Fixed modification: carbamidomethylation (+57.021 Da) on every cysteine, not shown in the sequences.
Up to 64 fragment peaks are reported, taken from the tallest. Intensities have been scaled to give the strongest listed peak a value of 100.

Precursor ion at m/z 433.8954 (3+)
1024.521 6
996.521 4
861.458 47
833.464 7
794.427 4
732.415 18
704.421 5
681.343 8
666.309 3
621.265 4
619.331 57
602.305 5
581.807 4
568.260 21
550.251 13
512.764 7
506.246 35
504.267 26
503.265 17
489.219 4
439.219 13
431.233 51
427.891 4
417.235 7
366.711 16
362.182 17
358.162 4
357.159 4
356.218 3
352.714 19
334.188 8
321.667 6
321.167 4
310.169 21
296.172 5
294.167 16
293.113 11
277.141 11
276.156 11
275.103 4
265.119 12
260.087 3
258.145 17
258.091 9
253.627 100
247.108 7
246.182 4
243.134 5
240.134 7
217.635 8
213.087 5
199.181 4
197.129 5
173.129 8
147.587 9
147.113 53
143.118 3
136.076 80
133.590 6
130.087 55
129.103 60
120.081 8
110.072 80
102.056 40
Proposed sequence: HRPDLIEYEK
Probability correct: 0.99
PTMs: none | Share of listed intensity explained: 82% | Cleavages seen: 8 of 9 | Observed mass: 1298.664 Da | Order not shown by the fragments: P3-D4
Assignments:
102.056 → imm(E)
110.072 → imm(H)
129.103 → y1-H2O
130.087 → y1-NH3
136.076 → imm(Y)
147.113 → y1
147.587 → b2++
213.087 → int PD
243.134 → int IE
253.627 → b4++
258.145 → y2-H2O
265.119 → int EY-CO
275.103 → int EY-H2O
276.156 → y2
277.141 → b2-NH3
293.113 → int EY
294.167 → b2
310.169 → b5++
356.218 → int LIE
366.711 → b6++
427.891 → p-H2O+++
431.233 → b7++
439.219 → y3
489.219 → b4-NH3
506.246 → b4
512.764 → b8++
550.251 → y4-H2O
568.260 → y4
581.807 → y9++
602.305 → b5-NH3
619.331 → b5
681.343 → y5
704.421 → a6
732.415 → b6
794.427 → y6
833.464 → a7
861.458 → b7
996.521 → a8
1024.521 → b8

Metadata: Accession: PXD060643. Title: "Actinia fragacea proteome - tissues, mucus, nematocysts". organism=Actinia fragacea. Experimental condition: extract: SDT buffer protein extract, trypsin digest. The digest was prepared with trypsin. Measured on Q Exactive HF (HCD).